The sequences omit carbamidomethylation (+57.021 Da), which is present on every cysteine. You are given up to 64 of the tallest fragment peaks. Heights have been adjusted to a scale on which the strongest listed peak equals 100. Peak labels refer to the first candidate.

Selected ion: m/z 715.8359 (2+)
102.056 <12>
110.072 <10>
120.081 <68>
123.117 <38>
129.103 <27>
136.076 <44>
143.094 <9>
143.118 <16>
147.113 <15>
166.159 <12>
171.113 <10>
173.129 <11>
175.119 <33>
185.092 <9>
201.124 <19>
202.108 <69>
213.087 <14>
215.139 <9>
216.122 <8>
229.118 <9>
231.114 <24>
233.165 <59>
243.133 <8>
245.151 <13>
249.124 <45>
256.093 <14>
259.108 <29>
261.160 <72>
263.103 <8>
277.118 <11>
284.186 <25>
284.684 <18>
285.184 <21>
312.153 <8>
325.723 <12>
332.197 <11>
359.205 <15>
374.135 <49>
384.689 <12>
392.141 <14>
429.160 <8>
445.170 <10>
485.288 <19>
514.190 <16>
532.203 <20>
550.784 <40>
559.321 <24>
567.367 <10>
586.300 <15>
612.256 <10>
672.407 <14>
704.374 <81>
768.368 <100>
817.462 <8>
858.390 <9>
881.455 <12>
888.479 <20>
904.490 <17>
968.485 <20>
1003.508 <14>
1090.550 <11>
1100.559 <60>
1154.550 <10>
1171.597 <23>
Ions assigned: 102.06 a1 | 120.08 immonium F | 136.08 immonium Y | 175.12 y1 | 249.12 a2 | 259.11 b2-H2O | 277.12 b2 | 374.14 b3-H2O | 384.69 y6++ | 392.14 b3 | 445.17 b4-H2O | 532.20 b5-H2O | 704.37 y6-CH4SO | 768.37 y6 | 881.46 y7 | 904.49 y8-CH4SO | 968.49 y8 | 1090.55 y10-CH4SO | 1154.55 y10
ID: EFDASIPYM[Oxidation]VSR
Match confidence: 99%
Theoretical neutral mass: 1429.6548 Da | Error: +1.7 ppm | Bond coverage: 6 of 11 | From protein: Uncharacterized protein (Esi_0187_0050, D7FP88) | Species: Ectocarpus siliculosus | Observed mass: 1429.657 Da | Residues the ladder does not order: E1-F2, P7-S11
Probably mixed in: FLAPDSEITVSPR, charge 2, m/z 716.38; its peaks: 261.16 b2 | 332.20 b3 | 359.21 y3 | 559.32 y5 | 672.41 y6 | 888.48 y8 | 1003.51 y9 | 1100.56 y10 | 1171.60 y11

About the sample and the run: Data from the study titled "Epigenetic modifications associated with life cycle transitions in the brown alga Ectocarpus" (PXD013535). Derived from Ectocarpus siliculosus. Recorded for this sample: strain: Ec32; material: histones from isolated nuclei; extract: acid-extracted histones, SDS-PAGE gel band, protease digest. Proteolytic enzyme: trypsin. Fragmentation was carried out by HCD, with Q Exactive HF-X as the instrument.